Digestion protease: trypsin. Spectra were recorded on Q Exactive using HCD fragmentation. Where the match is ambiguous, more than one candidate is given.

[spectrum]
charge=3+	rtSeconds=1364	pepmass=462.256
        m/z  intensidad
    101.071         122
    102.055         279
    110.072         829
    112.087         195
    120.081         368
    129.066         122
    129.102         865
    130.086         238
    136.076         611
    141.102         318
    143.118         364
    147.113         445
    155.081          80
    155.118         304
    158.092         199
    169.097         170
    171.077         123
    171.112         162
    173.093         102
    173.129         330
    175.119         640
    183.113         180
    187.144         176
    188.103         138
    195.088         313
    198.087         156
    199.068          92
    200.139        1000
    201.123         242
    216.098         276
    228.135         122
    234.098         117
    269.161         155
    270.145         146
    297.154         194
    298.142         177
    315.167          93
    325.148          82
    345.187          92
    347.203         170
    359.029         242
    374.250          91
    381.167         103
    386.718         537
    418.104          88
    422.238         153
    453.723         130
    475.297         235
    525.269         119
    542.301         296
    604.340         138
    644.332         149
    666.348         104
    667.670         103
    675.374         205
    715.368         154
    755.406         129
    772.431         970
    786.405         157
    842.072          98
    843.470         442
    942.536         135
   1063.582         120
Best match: NINTVAPAETARK (prob. 99%)
Monoisotopic mass: 1383.7470 Da; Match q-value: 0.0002; Order taken from the database: N1-I2, N3-T4, A11-R12
Matched peaks: 102.055 [imm E] | 112.087 [imm R-NH3] | 129.102 [y1-H2O] | 130.086 [y1-NH3] | 147.113 [y1] | 200.139 [a2] | 228.135 [b2] | 297.154 [internal-NTV-H2O] | 315.167 [internal-NTV] | 325.148 [b3-NH3] | 374.250 [y3] | 386.718 [y7++] | 422.238 [y8++] | 475.297 [y4] | 525.269 [b5-NH3] | 542.301 [b5] | 604.340 [y5] | 675.374 [y6] | 755.406 [y7-NH3] | 772.431 [y7] | 843.470 [y8] | 942.536 [y9]